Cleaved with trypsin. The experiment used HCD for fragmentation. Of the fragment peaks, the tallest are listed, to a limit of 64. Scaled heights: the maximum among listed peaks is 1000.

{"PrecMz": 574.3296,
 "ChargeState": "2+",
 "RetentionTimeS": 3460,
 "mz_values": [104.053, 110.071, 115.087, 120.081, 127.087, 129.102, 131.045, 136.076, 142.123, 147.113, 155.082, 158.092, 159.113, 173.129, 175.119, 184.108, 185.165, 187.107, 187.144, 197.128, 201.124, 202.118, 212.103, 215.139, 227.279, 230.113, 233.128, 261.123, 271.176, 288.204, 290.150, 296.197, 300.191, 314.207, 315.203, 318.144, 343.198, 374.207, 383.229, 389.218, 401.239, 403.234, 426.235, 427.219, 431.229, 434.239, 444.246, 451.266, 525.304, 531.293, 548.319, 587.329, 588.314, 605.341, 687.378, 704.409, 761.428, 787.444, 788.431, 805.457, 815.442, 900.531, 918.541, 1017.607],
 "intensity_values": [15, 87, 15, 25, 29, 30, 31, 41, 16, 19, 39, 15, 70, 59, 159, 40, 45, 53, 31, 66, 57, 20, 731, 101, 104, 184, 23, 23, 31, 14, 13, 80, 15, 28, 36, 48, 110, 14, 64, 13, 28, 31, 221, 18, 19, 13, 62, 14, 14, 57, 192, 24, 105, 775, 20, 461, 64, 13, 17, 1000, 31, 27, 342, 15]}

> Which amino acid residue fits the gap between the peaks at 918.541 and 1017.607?
The gap amounts to 99.066; the matching residue is valine (V) at residue mass 99.068.

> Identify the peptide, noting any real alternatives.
{"[+43.0058]-SVITVGPYLR": "90%"}

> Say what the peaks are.
175.119: y1+ +R, 288.204: y2+ +L, 451.266: y3+ +Y, 548.319: y4+ +P, 605.341: y5+ +G, 704.409: y6+ +V, 805.457: y7+ +T, 403.234: y7++, 918.541: y8+ +I, 1017.607: y9+ +V, 131.045: b1+ +[+43.0058]-S, 230.113: b2+ +V, 343.198: b3+ +I, 444.246: b4+ +T, 158.092: y1-NH3+, 271.176: y2-NH3+, 434.239: y3-NH3+, 531.293: y4-NH3+, 588.314: y5-NH3+, 687.378: y6-NH3+, 787.444: y7-H2O+, 788.431: y7-NH3+, 900.531: y8-H2O+, 212.103: b2-H2O+, 426.235: b4-H2O+, 525.304: b5-H2O+, 202.118: a2+, 315.203: a3+, 127.087: int GP-CO, 155.082: int GP, 173.129: int TV-CO, 187.144: int IT-CO, 197.128: int IT-H2O, 201.124: int TV, 215.139: int IT, 233.128: int PY-CO, 261.123: int PY, 296.197: int VIT-H2O, 314.207: int VIT, 318.144: int GPY, 374.207: int PYL, 431.229: int GPYL, 136.076: imm(Y)

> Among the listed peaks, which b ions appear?
b1, b2, b3 and b4.